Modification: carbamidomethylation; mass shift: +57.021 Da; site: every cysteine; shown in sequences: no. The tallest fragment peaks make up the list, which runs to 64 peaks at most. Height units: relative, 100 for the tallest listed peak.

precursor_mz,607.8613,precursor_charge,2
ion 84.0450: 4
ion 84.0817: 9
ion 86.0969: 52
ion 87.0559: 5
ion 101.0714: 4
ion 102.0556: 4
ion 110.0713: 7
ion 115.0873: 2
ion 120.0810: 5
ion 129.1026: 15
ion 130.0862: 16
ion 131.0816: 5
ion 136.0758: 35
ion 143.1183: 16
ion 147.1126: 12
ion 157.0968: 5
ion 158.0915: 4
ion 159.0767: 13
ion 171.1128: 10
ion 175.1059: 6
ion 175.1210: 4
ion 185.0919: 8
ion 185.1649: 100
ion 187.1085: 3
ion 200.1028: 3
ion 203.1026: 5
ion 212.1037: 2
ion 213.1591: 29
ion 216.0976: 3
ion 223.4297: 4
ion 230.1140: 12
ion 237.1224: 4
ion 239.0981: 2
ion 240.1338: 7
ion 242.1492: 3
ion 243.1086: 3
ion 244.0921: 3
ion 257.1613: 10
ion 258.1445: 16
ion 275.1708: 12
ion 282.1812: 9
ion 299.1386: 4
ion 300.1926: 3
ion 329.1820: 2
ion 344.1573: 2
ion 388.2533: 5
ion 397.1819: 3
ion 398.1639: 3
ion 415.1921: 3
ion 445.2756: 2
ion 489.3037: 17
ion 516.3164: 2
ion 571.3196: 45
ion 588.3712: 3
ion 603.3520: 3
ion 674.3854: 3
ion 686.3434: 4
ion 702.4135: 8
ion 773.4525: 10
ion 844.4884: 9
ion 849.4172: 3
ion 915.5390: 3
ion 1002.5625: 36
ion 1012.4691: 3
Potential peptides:
* LVSAAANVTLQK (99%)
Chemical formula: C53H95N15O17
Error: +4.1 ppm
Explained intensity: 66%
Bond coverage: 10 of 11
Interpreted peaks: immonium Q-NH3 (84.0450); immonium K-NH3 (84.0817); immonium L/I (86.0969); immonium N (87.0559); immonium Q (101.0714); y1-H2O (129.1026); y1-NH3 (130.0862); int. SA-CO (131.0816); y1 (147.1126); int. SA (159.0767); a2 (185.1649); int. VS (187.1085); int. SAA-H2O (212.1037); b2 (213.1591); int. SAA (230.1140); int. LQ (242.1492); y2-H2O (257.1613); y2-NH3 (258.1445); y2 (275.1708); b3-H2O (282.1812); b3 (300.1926); int. VSAA (329.1820); y3 (388.2533); y4 (489.3037); y5 (588.3712); y6 (702.4135); y7 (773.4525); y8 (844.4884); y10 (1002.5625)

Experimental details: The sample analysed here came from Verticillium dahliae JR2. Experimental condition: strain: JR2; material: mycelium; medium: potato dextrose medium; time: 5 days growth; extract: GFP-Trap pull-down eluate. Protein cleavage by trypsin. MS/MS acquired on Q Exactive HF. Fragment peaks have been charge-reduced to 1+ wherever their charge could be determined.